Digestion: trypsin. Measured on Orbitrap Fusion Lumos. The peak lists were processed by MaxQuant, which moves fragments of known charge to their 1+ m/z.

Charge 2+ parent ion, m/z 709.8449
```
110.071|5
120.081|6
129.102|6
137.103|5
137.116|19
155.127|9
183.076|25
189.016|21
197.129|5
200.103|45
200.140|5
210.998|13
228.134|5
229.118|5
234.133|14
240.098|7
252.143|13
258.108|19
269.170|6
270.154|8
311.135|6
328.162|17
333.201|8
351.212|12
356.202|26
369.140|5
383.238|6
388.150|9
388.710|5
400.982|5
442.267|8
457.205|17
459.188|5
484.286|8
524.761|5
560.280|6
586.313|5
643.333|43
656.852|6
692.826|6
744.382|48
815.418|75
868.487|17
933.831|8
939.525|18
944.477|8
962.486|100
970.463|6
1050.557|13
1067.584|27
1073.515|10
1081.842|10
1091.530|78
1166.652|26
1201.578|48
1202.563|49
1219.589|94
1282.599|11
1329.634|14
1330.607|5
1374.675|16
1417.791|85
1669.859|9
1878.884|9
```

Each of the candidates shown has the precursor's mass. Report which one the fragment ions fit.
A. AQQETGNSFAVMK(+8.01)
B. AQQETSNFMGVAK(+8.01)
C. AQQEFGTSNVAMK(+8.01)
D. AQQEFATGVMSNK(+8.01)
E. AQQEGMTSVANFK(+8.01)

It's D: AQQEFATGVMSNK(+8.01).

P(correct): 0.99
Peak labels: 120.081 = imm F, 137.116 = y(1)-H2O, 155.127 = y(1), 183.076 = b(2)-NH3, 200.103 = b(2), 240.098 = QE-H2O internal, 252.143 = y(2)-NH3, 258.108 = QE internal, 269.170 = y(2), 311.135 = b(3)-NH3, 328.162 = b(3), 356.202 = y(3), 457.205 = b(4), 586.313 = y(5), 643.333 = y(6), 744.382 = y(7), 815.418 = y(8), 944.477 = y(9)-H2O, 962.486 = y(9), 1073.515 = y(10)-H2O, 1091.530 = y(10), 1201.578 = y(11)-H2O, 1202.563 = y(11)-NH3, 1219.589 = y(11), 1329.634 = y(12)-H2O